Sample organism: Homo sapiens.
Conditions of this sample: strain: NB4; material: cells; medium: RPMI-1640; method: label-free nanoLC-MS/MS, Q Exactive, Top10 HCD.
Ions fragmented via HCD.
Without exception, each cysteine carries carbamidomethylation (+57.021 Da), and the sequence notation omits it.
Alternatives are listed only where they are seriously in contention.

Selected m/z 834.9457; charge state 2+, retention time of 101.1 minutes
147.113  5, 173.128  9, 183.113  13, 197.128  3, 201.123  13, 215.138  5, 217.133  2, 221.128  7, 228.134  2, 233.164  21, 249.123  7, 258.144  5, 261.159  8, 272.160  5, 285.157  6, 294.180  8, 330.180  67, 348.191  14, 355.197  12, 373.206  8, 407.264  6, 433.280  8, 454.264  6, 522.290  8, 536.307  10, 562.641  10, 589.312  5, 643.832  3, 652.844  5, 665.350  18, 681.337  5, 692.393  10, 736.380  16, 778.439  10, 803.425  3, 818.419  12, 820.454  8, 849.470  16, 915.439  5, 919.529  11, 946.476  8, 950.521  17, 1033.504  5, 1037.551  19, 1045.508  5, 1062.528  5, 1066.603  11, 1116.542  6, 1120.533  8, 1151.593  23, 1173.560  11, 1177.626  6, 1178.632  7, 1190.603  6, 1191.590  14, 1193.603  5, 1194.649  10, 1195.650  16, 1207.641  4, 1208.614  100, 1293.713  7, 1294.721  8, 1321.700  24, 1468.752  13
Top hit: VTFIGNSTAIQ(deam)ELFK
How sure: 99%
PTMs: deamidation on Q11
Precursor error: -0.1 ppm
Taxon: Homo sapiens
Observed mass: 1667.877 Da
Order not fixed by the main ion series: V1-T2
Interpreted peaks:
y1	147.113
y2	294.180
y3	407.264
y4	536.307
y5	665.350
y6	778.439
y7	849.470
y8	950.521
y9	1037.551
y10	1151.593
y11	1208.614
y12	1321.700
b2	201.123
b3	348.191
y11-H2O	1190.603
y11-NH3	1191.590
y12-NH3^2	652.844
b2-H2O	183.113
b3-H2O	330.180
a2	173.128
internal TF-CO	221.128
internal FI-CO	233.164
internal TF	249.123
internal FI	261.159
internal IGN	285.157
internal STAI	373.206